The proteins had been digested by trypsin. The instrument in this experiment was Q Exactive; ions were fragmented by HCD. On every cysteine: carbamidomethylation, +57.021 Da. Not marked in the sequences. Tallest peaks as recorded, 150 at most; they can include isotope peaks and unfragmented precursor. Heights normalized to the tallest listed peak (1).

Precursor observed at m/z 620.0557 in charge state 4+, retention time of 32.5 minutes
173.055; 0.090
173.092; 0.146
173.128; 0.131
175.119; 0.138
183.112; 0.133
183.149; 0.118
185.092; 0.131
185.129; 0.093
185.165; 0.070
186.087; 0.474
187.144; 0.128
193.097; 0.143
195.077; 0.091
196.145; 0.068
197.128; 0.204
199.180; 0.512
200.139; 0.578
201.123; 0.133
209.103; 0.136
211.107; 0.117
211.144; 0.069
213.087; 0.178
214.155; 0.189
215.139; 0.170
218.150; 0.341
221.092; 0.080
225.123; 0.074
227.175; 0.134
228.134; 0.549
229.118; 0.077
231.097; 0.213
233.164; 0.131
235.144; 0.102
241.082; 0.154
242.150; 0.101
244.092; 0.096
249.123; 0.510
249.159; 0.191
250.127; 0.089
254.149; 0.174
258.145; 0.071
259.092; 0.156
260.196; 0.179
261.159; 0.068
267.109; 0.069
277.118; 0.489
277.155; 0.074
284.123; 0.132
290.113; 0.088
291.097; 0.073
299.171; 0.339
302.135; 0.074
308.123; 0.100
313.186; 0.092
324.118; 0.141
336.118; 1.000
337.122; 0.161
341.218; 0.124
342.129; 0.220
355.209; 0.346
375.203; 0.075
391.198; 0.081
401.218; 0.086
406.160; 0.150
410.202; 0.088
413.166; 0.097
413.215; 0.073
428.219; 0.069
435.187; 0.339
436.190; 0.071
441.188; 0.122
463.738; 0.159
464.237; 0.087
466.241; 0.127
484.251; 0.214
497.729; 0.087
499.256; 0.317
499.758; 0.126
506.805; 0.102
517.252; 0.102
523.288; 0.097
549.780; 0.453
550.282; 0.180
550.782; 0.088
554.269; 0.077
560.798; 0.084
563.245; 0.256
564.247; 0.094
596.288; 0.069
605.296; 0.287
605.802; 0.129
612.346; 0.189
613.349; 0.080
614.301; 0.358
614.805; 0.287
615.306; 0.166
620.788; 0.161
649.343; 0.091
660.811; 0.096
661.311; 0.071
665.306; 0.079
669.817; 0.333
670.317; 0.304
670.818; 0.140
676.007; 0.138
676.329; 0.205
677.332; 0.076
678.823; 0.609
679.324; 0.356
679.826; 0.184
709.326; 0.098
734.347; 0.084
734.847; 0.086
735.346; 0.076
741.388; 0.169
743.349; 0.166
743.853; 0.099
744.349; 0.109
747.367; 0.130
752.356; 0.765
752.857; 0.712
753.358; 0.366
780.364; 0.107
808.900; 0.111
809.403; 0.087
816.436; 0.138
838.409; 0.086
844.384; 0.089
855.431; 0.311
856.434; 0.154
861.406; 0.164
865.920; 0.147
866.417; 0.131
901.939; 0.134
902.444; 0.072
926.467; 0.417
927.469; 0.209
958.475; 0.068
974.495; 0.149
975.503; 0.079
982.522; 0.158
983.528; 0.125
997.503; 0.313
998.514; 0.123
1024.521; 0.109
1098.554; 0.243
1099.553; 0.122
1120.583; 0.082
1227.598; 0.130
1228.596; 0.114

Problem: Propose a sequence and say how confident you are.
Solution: DGYVQIANIFEETAANEKEHAK 0.99

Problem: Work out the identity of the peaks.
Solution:
218.15 → y2
355.21 → y3
484.25 → y4
612.35 → y5
741.39 → y6
855.43 → y7
428.22 → y7 2+
926.47 → y8
463.74 → y8 2+
997.50 → y9
499.26 → y9 2+
1098.55 → y10
549.78 → y10 2+
1227.60 → y11
614.30 → y11 2+
678.82 → y12 2+
752.36 → y13 2+
808.90 → y14 2+
865.92 → y15 2+
173.06 → b2
336.12 → b3
435.19 → b4
563.25 → b5
676.33 → b6
747.37 → b7
861.41 → b8
974.50 → b9
200.14 → y2-H2O
201.12 → y2-NH3
466.24 → y4-H2O
838.41 → y7-NH3
605.30 → y11-H2O 2+
669.82 → y12-H2O 2+
743.35 → y13-H2O 2+
844.38 → b8-NH3
308.12 → a3
173.09 → TA internal
185.13 → IA internal
186.09 → AN internal
193.10 → GY-CO internal
209.10 → HA internal
213.09 → ET-H2O internal
214.16 → QI-CO internal
221.09 → GY internal
228.13 → VQ internal
231.10 → ET internal
233.16 → IF-CO internal
241.08 → EE-H2O internal
242.15 → QI internal
244.09 → NE internal
249.12 → FE-CO internal
258.15 → EK internal
259.09 → EE internal
261.16 → IF internal
267.11 → EH internal
277.12 → FE internal
284.12 → ETA-H2O internal
299.17 → IAN internal
302.14 → ETA internal
313.19 → QIA internal
341.22 → VQI internal
375.20 → NIF internal
391.20 → YVQ internal
406.16 → FEE internal
250.13 → FE-CO internal M+1
337.12 → b3 M+1
436.19 → b4 M+1
464.24 → y8 2+ M+1
499.76 → y9 2+ M+1
550.28 → y10 2+ M+1
550.78 → y10 2+ M+2
564.25 → b5 M+1
605.80 → y11-H2O 2+ M+1
613.35 → y5 M+1
614.81 → y11 2+ M+1
615.31 → y11 2+ M+2
670.32 → y12-H2O 2+ M+1
670.82 → y12-H2O 2+ M+2
677.33 → b6 M+1
679.32 → y12 2+ M+1
679.83 → y12 2+ M+2
743.85 → y13-H2O 2+ M+1
744.35 → y13-H2O 2+ M+2
752.86 → y13 2+ M+1
753.36 → y13 2+ M+2
809.40 → y14 2+ M+1
856.43 → y7 M+1
866.42 → y15 2+ M+1
927.47 → y8 M+1
975.50 → b9 M+1
998.51 → y9 M+1
1099.55 → y10 M+1
1228.60 → y11 M+1

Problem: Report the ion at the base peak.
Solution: mz=336.118; ion=b3; description=the first 3 residues (DGY), charge 1+